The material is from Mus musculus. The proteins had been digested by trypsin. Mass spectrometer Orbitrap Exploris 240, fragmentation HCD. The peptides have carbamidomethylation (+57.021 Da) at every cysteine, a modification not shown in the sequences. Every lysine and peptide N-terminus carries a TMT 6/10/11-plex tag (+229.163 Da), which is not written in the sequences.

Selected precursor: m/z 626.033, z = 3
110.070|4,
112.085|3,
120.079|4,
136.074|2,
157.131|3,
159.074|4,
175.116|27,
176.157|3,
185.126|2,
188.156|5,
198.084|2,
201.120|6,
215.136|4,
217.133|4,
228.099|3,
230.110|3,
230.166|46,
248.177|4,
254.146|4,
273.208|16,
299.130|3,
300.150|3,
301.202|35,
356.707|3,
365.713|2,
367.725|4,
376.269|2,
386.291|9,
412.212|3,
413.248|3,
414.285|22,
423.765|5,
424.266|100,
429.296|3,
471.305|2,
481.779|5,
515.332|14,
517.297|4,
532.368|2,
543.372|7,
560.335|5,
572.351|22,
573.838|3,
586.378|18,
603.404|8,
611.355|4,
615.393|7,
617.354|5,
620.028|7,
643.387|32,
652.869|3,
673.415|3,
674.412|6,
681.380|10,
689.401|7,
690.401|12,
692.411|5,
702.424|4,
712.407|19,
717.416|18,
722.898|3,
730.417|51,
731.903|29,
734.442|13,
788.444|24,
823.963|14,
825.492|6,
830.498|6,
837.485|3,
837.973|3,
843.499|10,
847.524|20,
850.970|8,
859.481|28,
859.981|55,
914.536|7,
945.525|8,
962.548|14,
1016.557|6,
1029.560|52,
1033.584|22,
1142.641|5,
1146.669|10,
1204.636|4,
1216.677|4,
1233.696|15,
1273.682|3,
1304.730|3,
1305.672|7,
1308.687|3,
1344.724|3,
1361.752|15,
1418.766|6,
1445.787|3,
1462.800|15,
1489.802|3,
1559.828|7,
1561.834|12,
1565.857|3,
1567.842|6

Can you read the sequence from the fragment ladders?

The precursor ion at m/z 626.033 carries charge 3+, so its neutral mass is 1875.077 Da.

y series, reading in from the C-terminus, initial value water plus a proton (19.018):
y1 175.116: +156.098 = R
y2 532.368: +357.252 = K(+229.16)
y3 603.404: +71.036 = A
y4 734.442: +131.038 = M
y5 847.524: +113.082 = L/I
y6 962.548: +115.024 = D
y7 1033.584: +71.036 = A
y8 1146.669: +113.085 = L/I
y9 1233.696: +87.027 = S
y10 1304.730: +71.034 = A
y11 1361.752: +57.022 = G
y12 1462.800: +101.048 = T
How far from the last y ion to MH+? 413.28 = a gap that fits A + L/I, after taking off the terminal +229.16 (order open)

Beginning at a proton (1.007), read the b ions from the N-terminus:
b1 301.202: +300.195 = A with the terminal +229.16
b2 414.285: +113.083 = L/I
b3 515.332: +101.047 = T
b4 572.351: +57.019 = G
b5 643.387: +71.036 = A
b6 730.417: +87.030 = S
b7 843.499: +113.082 = L/I
b8 914.536: +71.037 = A
b9 1029.560: +115.024 = D
b10 1142.641: +113.081 = L/I
b11 1273.682: +131.041 = M
b12 1344.724: +71.042 = A
Interval from the last b ion to the full peptide (MH+ less H2O): 513.35 = a gap that fits K(+229.16) + R (order open)

The peptide comes out as AITGASLADIMAKR, calculated mass 1875.102 Da. These steps cannot tell L from I.

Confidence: 99%
Fragment matches:
m/z 112.085: immonium R-17
m/z 157.131: internal LA-28
m/z 159.074: internal TG
m/z 175.116: y1
m/z 185.126: internal LA
m/z 201.120: internal SL
m/z 215.136: internal IT
m/z 230.110: internal TGA
m/z 230.166: tag ion
m/z 273.208: a1
m/z 300.150: internal LAD
m/z 301.202: b1
m/z 367.725: y4(2+)
m/z 386.291: a2
m/z 414.285: b2
m/z 424.266: y5(2+)
m/z 429.296: internal AK
m/z 481.779: y6(2+)
m/z 515.332: b3
m/z 517.297: y7(2+)
m/z 532.368: y2
m/z 560.335: internal MAK
m/z 572.351: b4
m/z 573.838: y8(2+)
m/z 586.378: y3-17
m/z 603.404: y3
m/z 615.393: a5
m/z 617.354: y9(2+)
m/z 620.028: precursor-18(3+)
m/z 643.387: b5
m/z 652.869: y10(2+)
m/z 673.415: internal IMAK
m/z 681.380: y11(2+)
m/z 702.424: a6
m/z 712.407: b6-18
m/z 717.416: y4-17
m/z 722.898: y12-18(2+)
m/z 730.417: b6
m/z 731.903: y12(2+)
m/z 734.442: y4
m/z 788.444: y13(2+)
m/z 825.492: b7-18
m/z 830.498: y5-17
m/z 843.499: b7
m/z 847.524: y5
m/z 914.536: b8
m/z 945.525: y6-17
m/z 962.548: y6
m/z 1016.557: y7-17
m/z 1029.560: b9
m/z 1033.584: y7
m/z 1142.641: b10
m/z 1146.669: y8
m/z 1216.677: y9-17
m/z 1233.696: y9
m/z 1273.682: b11
m/z 1304.730: y10
m/z 1344.724: b12
m/z 1361.752: y11
m/z 1445.787: y12-17
m/z 1462.800: y12